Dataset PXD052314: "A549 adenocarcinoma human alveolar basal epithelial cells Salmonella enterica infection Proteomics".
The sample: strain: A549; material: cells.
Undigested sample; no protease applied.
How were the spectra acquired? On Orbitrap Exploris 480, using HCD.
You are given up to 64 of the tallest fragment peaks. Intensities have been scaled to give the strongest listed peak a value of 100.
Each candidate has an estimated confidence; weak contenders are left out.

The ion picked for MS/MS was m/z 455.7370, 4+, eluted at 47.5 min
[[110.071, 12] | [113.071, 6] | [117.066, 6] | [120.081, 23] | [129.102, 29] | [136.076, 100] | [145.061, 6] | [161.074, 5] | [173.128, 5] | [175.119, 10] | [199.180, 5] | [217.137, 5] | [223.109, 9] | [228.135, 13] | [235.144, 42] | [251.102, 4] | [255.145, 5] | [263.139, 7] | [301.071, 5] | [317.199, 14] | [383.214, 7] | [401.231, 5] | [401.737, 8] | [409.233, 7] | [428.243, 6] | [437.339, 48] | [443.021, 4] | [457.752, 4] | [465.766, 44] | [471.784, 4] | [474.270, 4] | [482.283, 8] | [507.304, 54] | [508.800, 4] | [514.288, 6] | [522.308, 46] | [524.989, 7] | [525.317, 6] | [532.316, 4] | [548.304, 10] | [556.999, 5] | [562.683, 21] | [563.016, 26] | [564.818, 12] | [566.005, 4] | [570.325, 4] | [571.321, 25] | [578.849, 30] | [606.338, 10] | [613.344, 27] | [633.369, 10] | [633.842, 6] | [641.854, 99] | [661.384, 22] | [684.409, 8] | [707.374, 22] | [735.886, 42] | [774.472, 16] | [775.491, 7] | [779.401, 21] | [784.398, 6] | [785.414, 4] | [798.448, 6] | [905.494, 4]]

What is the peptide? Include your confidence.
VYSGMGPDYRVLVHRA [99%]

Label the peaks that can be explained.
383.214	y3
482.283	y4
507.304	y8 2+
564.818	y9 2+
613.344	y10 2+
409.233	y10 3+
641.854	y11 2+
428.243	y11 3+
707.374	y12 2+
735.886	y13 2+
779.401	y14 2+
263.139	b2
235.144	a2
117.066	internal SG-CO
145.061	internal SG
223.109	internal YS-CO
251.102	internal YS
110.071	H immonium
136.076	Y immonium

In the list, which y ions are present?
y3, y4, y8, y9, y10, y11, y12, y13 and y14.

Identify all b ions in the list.
b2.

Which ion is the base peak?
m/z 136.076 is labelled Y immonium, which refers to the immonium ion of tyrosine.